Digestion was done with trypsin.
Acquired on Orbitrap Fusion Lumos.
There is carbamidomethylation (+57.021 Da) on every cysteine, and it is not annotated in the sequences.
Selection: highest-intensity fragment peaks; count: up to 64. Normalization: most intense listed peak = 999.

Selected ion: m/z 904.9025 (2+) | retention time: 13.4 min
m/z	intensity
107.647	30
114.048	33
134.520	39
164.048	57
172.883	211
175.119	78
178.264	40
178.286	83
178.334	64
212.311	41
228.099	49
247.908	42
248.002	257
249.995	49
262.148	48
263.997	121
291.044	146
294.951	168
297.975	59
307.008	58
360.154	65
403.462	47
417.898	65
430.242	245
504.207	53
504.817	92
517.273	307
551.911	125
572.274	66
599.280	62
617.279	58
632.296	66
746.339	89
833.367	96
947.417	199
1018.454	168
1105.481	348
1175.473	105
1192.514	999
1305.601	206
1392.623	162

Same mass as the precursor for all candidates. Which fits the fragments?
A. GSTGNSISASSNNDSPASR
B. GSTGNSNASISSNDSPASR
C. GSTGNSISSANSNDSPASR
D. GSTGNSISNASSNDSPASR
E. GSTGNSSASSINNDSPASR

Choose C, GSTGNSISSANSNDSPASR.

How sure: high, 99%
Identified fragments: 1192.51 -> y12, 1105.48 -> y11, 517.27 -> y5, 430.24 -> y4, 1305.60 -> y13, 947.42 -> y9, 1018.45 -> y10, 1392.62 -> y14, 1175.47 -> y12-NH3, 833.37 -> y8, 746.34 -> y7, 175.12 -> y1, 632.30 -> y6, 599.28 -> b7-H2O, 617.28 -> b7, 504.21 -> b6, 228.10 -> b3-H2O, 262.15 -> y2